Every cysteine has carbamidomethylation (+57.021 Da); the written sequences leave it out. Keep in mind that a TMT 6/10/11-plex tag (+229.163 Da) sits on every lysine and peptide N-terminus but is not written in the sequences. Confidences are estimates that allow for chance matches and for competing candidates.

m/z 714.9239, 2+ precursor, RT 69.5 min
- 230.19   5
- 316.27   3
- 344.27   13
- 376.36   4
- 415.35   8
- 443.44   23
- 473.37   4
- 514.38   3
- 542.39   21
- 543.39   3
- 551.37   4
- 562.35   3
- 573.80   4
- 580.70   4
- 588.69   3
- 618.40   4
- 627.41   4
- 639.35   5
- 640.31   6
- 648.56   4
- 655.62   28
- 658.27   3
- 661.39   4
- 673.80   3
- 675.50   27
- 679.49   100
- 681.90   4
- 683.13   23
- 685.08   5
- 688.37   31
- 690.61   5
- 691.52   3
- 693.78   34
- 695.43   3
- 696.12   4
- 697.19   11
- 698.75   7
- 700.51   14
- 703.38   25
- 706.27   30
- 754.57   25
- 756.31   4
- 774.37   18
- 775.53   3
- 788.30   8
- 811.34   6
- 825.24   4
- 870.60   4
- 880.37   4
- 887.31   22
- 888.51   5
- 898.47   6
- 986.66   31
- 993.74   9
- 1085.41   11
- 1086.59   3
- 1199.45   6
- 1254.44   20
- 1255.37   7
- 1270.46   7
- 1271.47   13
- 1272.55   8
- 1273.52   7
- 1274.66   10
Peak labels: y5 = 618.40, y6 = 675.50, y7 = 774.37, y8 = 887.31, y9 = 986.66, y10 = 1085.41, b1 = 344.27, b2 = 443.44, b3 = 542.39, b4 = 655.62, b5 = 754.57, b7 = 898.47, y7-H2O = 756.31, b8-H2O = 993.74, a1 = 316.27, a2 = 415.35, a4 = 627.41, parent-H2O++ = 706.27, y7 isotope = 775.53, y8 isotope = 888.51, y10 isotope = 1086.59
Possible peptides:
  NVVLVGSLQDR (99%)
Mods: only the fixed ones; Chemical formula: C59[13C]4H110N17[15N]O19; Error: +2.3 ppm; Intensity explained: 41%; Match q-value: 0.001; Source protein: Protein FAM135A (FAM135A, Q9P2D6); Residues: 1416-1426

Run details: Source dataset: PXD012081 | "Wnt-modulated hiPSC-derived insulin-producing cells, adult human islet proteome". The sample under study is from Homo sapiens. Experimental condition: run type: fraction series; material: hiPSC-derived pancreatic endocrine cells and adult pancreatic islets (mixed in TMT pool); extract: basic pH reversed-phase peptide fraction. The enzyme used for digestion was trypsin. Instrument: Orbitrap Fusion, CID. Fragment m/z values are accurate only to about 0.5.